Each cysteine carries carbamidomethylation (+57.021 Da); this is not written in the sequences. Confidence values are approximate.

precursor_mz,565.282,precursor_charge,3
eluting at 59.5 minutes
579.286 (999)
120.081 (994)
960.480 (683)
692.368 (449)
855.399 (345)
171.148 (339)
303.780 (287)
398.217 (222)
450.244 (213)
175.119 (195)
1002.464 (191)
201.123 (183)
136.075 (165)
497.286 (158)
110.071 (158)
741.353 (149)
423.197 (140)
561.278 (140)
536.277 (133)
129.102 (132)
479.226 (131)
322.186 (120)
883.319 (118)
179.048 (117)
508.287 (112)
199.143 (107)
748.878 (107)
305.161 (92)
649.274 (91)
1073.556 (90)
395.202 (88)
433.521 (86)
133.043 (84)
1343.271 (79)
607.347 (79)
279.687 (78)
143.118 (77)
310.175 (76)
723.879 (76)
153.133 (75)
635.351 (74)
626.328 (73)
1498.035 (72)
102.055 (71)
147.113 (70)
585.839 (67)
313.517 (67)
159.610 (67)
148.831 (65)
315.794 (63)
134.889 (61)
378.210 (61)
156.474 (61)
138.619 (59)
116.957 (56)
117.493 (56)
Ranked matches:
- FIHVEDNFIEQFR: very high, 99%
Molecular formula: C79H112N20O22 | Calculated monoisotopic mass: 1692.8260 Da | Intensity explained: 50% | Bonds covered: 10 of 12 | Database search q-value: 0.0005 | Protein match: Calbindin-32-like isoform X1 (LOC116306424, A0A6P8J2P9) | Position in protein: 174-186 | Measured neutral mass: 1692.824 Da | Stretches of unproven order: F1-H3
Peaks accounted for: Imm-E = 102.055; Imm-H = 110.071; Imm-F = 120.081; y1 = 175.119; y2-17 = 305.161; y2 = 322.186; b3 = 398.217; y3 = 450.244; b4 = 497.286; y4-18 = 561.278; y4 = 579.286; b5 = 626.328; y5 = 692.368; b6 = 741.353; b7 = 855.399; b8 = 1002.464

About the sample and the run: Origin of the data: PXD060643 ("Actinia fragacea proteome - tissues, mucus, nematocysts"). Species of origin: Actinia fragacea. The sample: extract: SDT buffer protein extract, trypsin digest. Peptides were generated by digestion with trypsin. Note that the data were acquired on Q Exactive HF with HCD fragmentation.